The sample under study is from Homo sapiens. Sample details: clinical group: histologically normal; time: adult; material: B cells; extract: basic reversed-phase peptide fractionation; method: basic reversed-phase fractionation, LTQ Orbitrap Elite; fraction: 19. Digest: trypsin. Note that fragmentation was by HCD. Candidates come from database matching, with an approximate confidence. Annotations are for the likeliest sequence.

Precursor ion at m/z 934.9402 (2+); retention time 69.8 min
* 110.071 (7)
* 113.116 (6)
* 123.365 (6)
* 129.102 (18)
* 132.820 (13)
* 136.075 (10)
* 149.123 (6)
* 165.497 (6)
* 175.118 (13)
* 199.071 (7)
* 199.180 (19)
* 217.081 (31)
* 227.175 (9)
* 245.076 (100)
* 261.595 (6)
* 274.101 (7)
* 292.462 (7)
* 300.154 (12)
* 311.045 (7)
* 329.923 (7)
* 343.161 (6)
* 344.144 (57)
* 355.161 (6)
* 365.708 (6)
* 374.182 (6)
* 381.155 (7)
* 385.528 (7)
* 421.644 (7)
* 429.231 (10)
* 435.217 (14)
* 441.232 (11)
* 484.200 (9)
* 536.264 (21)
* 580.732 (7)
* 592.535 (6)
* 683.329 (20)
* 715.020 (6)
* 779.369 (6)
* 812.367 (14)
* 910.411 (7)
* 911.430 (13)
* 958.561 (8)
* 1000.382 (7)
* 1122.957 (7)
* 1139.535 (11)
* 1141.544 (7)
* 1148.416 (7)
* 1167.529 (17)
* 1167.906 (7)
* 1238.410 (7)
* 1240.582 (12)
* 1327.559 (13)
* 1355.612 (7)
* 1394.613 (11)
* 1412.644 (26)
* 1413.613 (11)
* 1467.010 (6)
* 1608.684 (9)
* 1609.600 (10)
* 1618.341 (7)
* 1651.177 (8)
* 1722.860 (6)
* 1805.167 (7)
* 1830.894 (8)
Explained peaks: [(435.217, "y(4)"), (536.264, "y(5) +T"), (683.329, "y(6) +F"), (812.367, "y(7) +E"), (911.430, "y(8) +V"), (1139.535, "y(10) +VE"), (1240.582, "y(11) +T"), (1355.612, "y(12) +D"), (1412.644, "y(13) +G"), (245.076, "b(2) +DE"), (344.144, "b(3) +V"), (1608.684, "b(15)"), (129.102, "y(1)-H2O"), (1394.613, "y(13)-H2O"), (217.081, "a(2)"), (274.101, "GDT internal"), (429.231, "TVEV internal")]
Peptide: DEVIGDTVEVEFTSSNK
Probability correct: 99%
Modifications: none
Precursor mass error: -1.5 ppm
Intensity explained: 50%
Source protein: B-cell scaffold protein with ankyrin repeats (BANK1, Q8NDB2)
Protein positions: 219-235
Organism: Homo sapiens